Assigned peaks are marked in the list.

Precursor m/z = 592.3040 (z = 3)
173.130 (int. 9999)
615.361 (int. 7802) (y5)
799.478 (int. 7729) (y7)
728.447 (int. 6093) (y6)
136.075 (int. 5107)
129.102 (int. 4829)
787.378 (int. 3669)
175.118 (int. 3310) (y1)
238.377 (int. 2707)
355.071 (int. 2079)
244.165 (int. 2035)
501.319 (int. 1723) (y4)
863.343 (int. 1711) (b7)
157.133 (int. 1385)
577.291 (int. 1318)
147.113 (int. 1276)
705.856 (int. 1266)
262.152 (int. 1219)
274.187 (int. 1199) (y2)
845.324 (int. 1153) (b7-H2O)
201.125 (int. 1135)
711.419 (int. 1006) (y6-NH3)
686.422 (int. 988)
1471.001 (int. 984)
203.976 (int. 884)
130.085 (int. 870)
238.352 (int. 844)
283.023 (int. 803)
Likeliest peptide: EKSEEEMLAINNIVR [0.99]
Formula: C74H127N21O27S
Theoretical neutral mass: 1773.8931 Da
Error: -1.6 ppm
Share of listed intensity explained: 42%
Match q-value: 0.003
Protein: Pyrethroid hydrolase Ces2e (Ces2e, G3V7J5)
Observed mass: 1773.890 Da
Order not shown by the fragments: E1-M7, N12-I13

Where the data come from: Organism(s): Rattus norvegicus. Conditions of this sample: treatment: vehicle (DMSO); dose: 0 µM (1% DMSO); time: 24 h. The enzyme used for digestion was trypsin. Recorded on Q Exactive.